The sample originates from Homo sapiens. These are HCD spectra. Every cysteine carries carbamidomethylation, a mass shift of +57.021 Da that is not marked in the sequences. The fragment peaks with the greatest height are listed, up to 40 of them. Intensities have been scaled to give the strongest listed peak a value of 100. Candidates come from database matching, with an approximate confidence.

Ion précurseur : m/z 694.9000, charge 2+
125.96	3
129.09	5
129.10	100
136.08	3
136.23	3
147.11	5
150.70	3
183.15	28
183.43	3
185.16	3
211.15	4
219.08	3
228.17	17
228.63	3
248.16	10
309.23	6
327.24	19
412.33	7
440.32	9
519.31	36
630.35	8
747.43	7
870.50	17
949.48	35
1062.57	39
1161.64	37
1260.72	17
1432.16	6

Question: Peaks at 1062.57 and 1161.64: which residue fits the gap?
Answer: The difference is 99.07, which corresponds to valine (V), residue mass 99.07.

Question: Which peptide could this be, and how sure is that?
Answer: KVVISDIDGTITK
Probability: 0.90

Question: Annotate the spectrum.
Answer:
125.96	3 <?>
129.09	5 <?>
129.10	100 <y1-H2O>
136.08	3 <?>
136.23	3 <?>
147.11	5 <y1>
150.70	3 <?>
183.15	28 <?>
183.43	3 <?>
185.16	3 <?>
211.15	4 <b2-NH3>
219.08	3 <?>
228.17	17 <b2>
228.63	3 <?>
248.16	10 <y2>
309.23	6 <b3-H2O>
327.24	19 <b3>
412.33	7 <a4>
440.32	9 <b4>
519.31	36 <y5>
630.35	8 <?>
747.43	7 <y7>
870.50	17 <b8>
949.48	35 <y9>
1062.57	39 <y10>
1161.64	37 <y11>
1260.72	17 <y12>
1432.16	6 <?>

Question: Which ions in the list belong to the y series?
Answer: y1, y2, y5, y7, y9, y10, y11 and y12.

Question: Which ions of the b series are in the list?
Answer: b2, b3, b4 and b8.

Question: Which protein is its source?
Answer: Phosphatidate phosphatase LPIN3 (LPIN3, Q9BQK8), residues 639 to 651.

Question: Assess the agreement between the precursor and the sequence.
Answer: The m/z calculates to 694.9034, so the error is -4.9 ppm.